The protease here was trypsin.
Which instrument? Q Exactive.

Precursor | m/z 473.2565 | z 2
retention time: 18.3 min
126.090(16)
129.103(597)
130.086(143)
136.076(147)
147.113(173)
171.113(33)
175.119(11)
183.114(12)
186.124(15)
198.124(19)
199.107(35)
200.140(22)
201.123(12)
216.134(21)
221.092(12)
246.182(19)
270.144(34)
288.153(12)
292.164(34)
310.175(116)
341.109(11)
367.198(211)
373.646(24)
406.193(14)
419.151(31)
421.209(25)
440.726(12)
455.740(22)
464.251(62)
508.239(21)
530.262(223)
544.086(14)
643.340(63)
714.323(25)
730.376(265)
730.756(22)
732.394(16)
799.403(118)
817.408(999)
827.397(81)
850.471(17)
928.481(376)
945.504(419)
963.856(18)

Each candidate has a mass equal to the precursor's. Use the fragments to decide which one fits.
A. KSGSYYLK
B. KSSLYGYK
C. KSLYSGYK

Answer: B
Compare the matched b and y ions: 5 for A, 9 for B and 7 for C.

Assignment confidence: 0.99
Peaks accounted for:
y1	147.113
y2	310.175
y3	367.198
y4	530.262
y5	643.340
y6	730.376
y7	817.408
b2	216.134
b7	799.403
y1-H2O	129.103
y1-NH3	130.086
y2-H2O	292.164
b2-H2O	198.124
b2-NH3	199.107
precursor-H2O++	464.251
precursor	945.504
int. SL-H2O	183.114
int. SL	201.123
int. YG	221.092
int. SSL-H2O	270.144
int. SSL	288.153
int. SLYG	421.209
imm(Y)	136.076